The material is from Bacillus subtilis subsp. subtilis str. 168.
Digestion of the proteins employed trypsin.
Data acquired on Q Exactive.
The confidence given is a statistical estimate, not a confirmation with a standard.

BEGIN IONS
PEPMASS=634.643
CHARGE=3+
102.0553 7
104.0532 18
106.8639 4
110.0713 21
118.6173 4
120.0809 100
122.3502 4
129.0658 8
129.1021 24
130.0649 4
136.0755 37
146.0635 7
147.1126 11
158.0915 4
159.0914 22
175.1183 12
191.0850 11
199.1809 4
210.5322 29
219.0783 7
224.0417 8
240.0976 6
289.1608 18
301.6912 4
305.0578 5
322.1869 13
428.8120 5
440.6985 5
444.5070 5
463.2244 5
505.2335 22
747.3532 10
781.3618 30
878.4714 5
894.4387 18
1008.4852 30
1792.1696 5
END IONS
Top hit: [Gln->pyro-Glu]-QITHGNFINFLESENR (prob. 99%)
Chemical formula: C84H124N24O27
Calculated monoisotopic mass: 1900.9068 Da
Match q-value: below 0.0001
Observed mass: 1900.907 Da
Residues the ladder does not order: Q1-H4, G5-F7, L11-E12, S13-E14
Identified fragments:
175.1183  y_1
289.1608  y_2
505.2335  y_4
747.3532  y_6
463.2244  b_4
781.3618  b_7
894.4387  b_8
1008.4852  b_9
158.0915  y_1-NH3
102.0553  imm(E)
110.0713  imm(H)
120.0809  imm(F)